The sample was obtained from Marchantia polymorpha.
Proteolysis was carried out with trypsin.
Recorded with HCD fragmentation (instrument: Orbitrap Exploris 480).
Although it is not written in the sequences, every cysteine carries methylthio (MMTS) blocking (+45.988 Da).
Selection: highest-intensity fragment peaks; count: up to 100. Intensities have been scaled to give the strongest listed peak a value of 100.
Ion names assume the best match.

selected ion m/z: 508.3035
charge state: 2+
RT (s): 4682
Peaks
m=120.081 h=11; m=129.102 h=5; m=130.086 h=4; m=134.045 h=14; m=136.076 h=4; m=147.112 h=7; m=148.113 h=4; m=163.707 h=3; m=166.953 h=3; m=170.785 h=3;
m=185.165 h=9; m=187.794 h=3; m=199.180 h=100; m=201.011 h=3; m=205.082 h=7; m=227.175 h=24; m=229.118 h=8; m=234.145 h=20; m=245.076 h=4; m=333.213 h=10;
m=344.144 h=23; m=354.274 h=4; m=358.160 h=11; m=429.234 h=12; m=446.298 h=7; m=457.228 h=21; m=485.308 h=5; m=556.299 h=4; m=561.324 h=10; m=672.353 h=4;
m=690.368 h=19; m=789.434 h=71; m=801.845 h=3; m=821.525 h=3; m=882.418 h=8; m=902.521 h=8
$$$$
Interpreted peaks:
mz,ion
199.180,a2
789.434,y7
227.175,b2
344.144,internal VED
457.228,internal IVED
234.145,y2
690.368,y6
358.160,internal EDL
561.324,y5
333.213,y3
902.521,y8
229.118,internal VE
446.298,y4
147.112,y1
129.102,y1-H2O
672.353,y6-H2O
130.086,y1-NH3
245.076,internal ED
Putative IDs:
1. LIVEDLVSK - fairly high, 95%
Bonds covered: 8 of 8 | Precursor neutral mass: 1014.592 Da | Order not fixed by the main ion series: none